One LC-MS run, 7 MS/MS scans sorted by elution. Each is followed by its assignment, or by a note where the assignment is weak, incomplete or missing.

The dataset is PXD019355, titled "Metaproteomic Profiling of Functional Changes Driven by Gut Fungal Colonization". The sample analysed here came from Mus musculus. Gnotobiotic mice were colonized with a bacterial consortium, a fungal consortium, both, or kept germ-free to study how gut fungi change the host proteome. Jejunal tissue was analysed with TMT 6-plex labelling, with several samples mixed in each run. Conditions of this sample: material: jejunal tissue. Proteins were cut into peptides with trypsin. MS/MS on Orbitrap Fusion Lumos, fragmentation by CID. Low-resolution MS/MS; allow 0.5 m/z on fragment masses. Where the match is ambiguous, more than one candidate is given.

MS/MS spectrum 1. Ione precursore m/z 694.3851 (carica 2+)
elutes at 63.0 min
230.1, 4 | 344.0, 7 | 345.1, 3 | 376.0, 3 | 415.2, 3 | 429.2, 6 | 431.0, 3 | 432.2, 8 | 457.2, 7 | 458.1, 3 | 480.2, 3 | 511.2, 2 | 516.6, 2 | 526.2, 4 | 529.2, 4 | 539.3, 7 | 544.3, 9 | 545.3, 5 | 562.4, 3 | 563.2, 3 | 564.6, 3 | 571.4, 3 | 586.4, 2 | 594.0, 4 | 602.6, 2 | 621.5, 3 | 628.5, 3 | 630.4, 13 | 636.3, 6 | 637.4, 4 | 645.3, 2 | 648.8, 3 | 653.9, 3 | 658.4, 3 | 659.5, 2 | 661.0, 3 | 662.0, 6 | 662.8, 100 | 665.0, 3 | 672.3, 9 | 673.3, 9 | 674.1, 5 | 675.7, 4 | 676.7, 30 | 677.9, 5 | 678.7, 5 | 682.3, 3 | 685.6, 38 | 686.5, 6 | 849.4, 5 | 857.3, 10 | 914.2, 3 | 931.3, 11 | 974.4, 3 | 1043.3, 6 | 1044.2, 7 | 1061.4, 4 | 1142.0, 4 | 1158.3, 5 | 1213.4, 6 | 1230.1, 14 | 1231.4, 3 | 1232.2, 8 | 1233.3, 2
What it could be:
#1 (tmt)-NINTNAWVAR (prob. 99%)
Mass error: -1.0 ppm | Explained intensity: 23% | Precursor neutral mass: 1386.756 Da | Specificity: one end was not made by the enzyme
Annotated peaks:
  344.0 b1
  429.2 a2
  457.2 b2
  458.1 b2 13C
  672.3 b4
  685.6 prec-H2O++
  857.3 b6
  914.2 y8-NH3
  931.3 y8
  1043.3 b7
  1213.4 b9

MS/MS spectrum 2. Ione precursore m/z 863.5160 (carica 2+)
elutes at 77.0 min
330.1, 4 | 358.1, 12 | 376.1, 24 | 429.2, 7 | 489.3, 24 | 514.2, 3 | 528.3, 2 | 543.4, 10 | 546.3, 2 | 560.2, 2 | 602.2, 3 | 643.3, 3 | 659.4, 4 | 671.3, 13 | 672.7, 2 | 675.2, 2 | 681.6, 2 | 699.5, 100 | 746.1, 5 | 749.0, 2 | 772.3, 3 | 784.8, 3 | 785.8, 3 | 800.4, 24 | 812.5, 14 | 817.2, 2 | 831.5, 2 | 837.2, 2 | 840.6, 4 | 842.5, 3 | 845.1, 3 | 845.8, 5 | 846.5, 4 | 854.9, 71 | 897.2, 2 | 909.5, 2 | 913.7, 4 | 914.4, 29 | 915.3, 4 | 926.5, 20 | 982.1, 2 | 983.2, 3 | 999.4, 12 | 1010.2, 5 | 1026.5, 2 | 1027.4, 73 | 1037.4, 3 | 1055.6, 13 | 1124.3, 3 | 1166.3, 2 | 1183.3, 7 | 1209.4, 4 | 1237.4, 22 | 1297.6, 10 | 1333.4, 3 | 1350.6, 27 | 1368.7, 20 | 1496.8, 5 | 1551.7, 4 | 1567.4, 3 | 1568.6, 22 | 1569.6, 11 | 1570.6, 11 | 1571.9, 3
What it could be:
#1 (tmt)-QANQENLPILK(tmt) (prob. 99%)
Mass error: -0.9 ppm | Explained intensity: 75% | Precursor neutral mass: 1725.017 Da | Specificity: one end was not made by the enzyme
Annotated peaks:
  330.1 a1
  358.1 b1
  376.1 y1
  429.2 b2
  489.3 y2
  543.4 b3
  602.2 y3
  643.3 a4
  671.3 b4
  699.5 y4
  772.3 a5
  800.4 b5
  812.5 y5
  854.9 prec-H2O++
  909.5 y6-NH3
  914.4 b6
  915.3 b6 13C
  926.5 y6
  999.4 a7
  1027.4 b7
  1055.6 y7
  1297.6 y9
  1350.6 b10
  1368.7 y10

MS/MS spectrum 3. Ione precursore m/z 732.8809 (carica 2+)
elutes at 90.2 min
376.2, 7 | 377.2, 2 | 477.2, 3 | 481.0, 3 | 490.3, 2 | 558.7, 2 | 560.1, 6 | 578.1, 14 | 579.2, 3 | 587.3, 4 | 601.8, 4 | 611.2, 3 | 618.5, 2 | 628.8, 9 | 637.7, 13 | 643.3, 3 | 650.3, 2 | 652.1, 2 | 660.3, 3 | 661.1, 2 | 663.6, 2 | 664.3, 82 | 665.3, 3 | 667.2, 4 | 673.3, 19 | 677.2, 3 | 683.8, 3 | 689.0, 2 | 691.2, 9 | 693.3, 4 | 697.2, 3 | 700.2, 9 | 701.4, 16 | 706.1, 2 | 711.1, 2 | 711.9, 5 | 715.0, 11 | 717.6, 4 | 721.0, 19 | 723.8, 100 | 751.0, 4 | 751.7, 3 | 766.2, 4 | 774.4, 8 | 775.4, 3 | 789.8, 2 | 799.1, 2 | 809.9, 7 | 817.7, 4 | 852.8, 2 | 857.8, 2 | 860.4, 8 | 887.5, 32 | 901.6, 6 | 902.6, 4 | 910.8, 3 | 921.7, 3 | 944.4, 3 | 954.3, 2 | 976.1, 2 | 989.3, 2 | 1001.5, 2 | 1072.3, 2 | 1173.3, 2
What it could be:
#1 (tmt)-GC(cam)ITIIGGGDTAT (prob. 99%)
Mass error: -1.4 ppm | Explained intensity: 38% | Precursor neutral mass: 1463.747 Da | Specificity: one end was not made by the enzyme
Annotated peaks:
  578.1 y7
  579.2 y7 13C
  643.3 b4-H2O
  673.3 y8-H2O
  691.2 y8
  723.8 prec-H2O++
  774.4 b5
  775.4 b5 13C
  887.5 b6
  944.4 b7
  1001.5 b8

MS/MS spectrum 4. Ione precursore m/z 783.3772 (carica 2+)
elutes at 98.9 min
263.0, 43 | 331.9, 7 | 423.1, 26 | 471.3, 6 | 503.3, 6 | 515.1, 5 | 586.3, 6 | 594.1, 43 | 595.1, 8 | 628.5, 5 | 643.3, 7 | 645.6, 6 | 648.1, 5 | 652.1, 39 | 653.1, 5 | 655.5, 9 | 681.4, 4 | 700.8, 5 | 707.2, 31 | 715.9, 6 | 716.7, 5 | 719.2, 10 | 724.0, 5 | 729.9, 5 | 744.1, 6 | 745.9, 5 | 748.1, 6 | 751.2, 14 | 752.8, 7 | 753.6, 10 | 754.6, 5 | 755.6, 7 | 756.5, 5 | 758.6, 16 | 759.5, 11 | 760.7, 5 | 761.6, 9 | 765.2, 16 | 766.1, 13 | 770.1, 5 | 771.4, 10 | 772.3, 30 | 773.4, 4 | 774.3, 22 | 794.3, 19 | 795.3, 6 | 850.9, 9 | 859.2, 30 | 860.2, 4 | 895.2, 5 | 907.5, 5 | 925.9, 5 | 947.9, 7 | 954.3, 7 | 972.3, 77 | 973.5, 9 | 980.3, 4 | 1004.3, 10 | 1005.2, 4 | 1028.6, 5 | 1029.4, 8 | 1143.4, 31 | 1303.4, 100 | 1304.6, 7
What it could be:
#1 (tmt)-AGIDGESIGNC(cam)PF (prob. 99%)
Mass error: +0.3 ppm | Explained intensity: 60% | Precursor neutral mass: 1564.740 Da | Specificity: one end was not made by the enzyme
Annotated peaks:
  263.0 y2
  423.1 y3
  471.3 b3
  586.3 b4
  594.1 y5
  595.1 y5 13C
  643.3 b5
  707.2 y6
  772.3 b6
  773.4 b6 13C
  774.3 prec-H2O++
  794.3 y7
  795.3 y7 13C
  859.2 b7
  860.2 b7 13C
  954.3 b8-H2O
  972.3 b8
  980.3 y9
  1029.4 b9
  1143.4 b10
  1303.4 b11

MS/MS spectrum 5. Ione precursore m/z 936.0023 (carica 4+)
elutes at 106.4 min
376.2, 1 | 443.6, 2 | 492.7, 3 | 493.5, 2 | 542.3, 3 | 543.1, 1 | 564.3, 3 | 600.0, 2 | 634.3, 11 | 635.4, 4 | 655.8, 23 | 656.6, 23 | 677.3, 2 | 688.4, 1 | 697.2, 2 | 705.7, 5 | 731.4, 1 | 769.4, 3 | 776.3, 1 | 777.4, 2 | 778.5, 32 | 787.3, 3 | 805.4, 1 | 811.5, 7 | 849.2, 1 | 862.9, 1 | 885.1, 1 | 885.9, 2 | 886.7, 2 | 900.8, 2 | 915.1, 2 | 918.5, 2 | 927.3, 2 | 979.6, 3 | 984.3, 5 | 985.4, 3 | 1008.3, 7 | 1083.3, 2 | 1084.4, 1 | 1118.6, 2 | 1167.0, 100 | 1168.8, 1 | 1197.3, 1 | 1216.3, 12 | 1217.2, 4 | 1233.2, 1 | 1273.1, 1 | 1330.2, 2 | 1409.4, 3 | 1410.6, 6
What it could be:
#1 (tmt)-GRVPC(cam)QGWLYLSTNFLSFYSFLLGSEIK(tmt) (prob. 25%)
#2 something else (prob. 75%)
Precursor neutral mass: 3739.980 Da
Annotated peaks:
  492.7 b7++
  542.3 b3
  984.3 b7
  985.4 b7 13C

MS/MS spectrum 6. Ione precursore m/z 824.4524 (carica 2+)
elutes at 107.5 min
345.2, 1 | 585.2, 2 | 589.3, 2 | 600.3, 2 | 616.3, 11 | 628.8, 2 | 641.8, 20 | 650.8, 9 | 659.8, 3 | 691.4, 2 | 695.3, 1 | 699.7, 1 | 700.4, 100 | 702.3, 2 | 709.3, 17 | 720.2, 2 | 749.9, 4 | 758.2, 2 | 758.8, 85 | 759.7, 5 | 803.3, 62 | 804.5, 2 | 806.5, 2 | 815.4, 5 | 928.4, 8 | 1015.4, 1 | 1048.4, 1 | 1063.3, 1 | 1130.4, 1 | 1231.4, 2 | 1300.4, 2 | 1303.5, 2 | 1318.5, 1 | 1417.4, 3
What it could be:
#1 (tmt)-ELQSQISDTSVVL (prob. 90%)
Mass error: -1.7 ppm | Explained intensity: 7% | Precursor neutral mass: 1646.890 Da | Specificity: one end was not made by the enzyme
Annotated peaks:
  600.3 b3
  702.3 y7-H2O
  720.2 y7
  928.4 b6
  1015.4 b7
  1130.4 b8
  1231.4 b9
  1300.4 b10-H2O
  1318.5 b10
  1417.4 b11

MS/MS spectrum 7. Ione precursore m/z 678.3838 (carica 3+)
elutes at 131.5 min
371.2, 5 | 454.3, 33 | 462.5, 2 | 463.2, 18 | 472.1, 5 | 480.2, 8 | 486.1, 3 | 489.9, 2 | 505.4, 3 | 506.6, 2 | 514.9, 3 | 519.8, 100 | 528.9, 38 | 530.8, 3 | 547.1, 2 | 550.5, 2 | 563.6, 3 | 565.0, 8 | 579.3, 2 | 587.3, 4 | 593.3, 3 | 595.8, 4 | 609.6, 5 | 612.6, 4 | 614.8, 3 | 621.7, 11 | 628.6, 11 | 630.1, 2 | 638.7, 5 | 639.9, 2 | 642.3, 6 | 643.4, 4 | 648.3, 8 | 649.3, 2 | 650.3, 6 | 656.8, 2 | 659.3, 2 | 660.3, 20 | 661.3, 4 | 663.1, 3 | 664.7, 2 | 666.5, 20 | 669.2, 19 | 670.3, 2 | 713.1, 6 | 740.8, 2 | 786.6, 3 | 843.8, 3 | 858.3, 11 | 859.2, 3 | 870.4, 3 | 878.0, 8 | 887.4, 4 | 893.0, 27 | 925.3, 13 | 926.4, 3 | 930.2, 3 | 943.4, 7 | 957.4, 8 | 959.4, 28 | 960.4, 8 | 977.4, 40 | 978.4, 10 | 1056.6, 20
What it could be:
#1 (tmt)-LGEIVTTIPTIGFNVET (prob. 90%)
Mass error: +0.0 ppm | Explained intensity: 49% | Precursor neutral mass: 2032.130 Da | Specificity: one end was not made by the enzyme
Annotated peaks:
  519.8 b8-H2O++
  528.9 b8++
  642.3 b4
  648.3 y6-H2O
  893.0 b15++
  943.4 b7
  957.4 b16++
  959.4 y9-H2O
  960.4 y9-H2O 13C
  977.4 y9
  978.4 y9 13C
  1056.6 b8